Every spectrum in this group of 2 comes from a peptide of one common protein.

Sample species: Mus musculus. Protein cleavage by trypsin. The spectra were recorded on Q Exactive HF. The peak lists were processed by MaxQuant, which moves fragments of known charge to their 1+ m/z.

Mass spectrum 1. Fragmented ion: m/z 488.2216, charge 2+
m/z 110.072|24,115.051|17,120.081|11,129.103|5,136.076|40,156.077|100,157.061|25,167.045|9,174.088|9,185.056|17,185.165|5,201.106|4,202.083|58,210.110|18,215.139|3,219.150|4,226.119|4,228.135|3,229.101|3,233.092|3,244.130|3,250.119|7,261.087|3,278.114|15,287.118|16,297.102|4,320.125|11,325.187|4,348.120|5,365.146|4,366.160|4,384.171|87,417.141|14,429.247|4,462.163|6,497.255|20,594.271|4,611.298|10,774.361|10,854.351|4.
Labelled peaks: 156.077 is y1, 287.118 is y2, 384.171 is y3, 497.255 is y4, 611.298 is y5, 774.361 is y6, 202.083 is b2, 365.146 is b3, 366.160 is y3-H2O, 594.271 is y5-NH3, 185.056 is b2-NH3, 348.120 is b3-NH3, 462.163 is b4-NH3, 174.088 is a2, 201.106 is internal-PM-CO, 228.135 is internal-NL, 229.101 is internal-PM, 250.119 is internal-NY-CO, 278.114 is internal-NY, 325.187 is internal-NLP, 110.072 is immonium H, 136.076 is immonium Y
Matches:
1. SNYNLPMH	confident, 99%

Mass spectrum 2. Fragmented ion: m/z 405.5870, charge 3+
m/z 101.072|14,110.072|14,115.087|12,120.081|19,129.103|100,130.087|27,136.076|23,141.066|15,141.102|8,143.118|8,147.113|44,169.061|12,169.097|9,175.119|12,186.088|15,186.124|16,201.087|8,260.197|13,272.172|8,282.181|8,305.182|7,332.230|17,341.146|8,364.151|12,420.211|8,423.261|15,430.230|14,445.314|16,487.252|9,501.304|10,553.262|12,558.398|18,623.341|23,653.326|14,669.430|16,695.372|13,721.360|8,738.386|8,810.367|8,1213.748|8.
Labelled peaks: 147.113 is y1, 332.230 is y2, 445.314 is y3, 558.398 is y4, 430.230 is b4, 129.103 is y1-H2O, 130.087 is y1-NH3, 669.430 is y5-NH3, 101.072 is immonium Q
Matches:
1. TKEAVQLLK[+57.0215]K	fairly confident, 90%

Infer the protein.
Large ribosomal subunit protein uL4 (Rpl4, Q9D8E6).

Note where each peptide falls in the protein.
TKEAVQLLKK (164-173), SNYNLPMH (275-282).

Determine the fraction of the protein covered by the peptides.
18 of 419 residues (4%).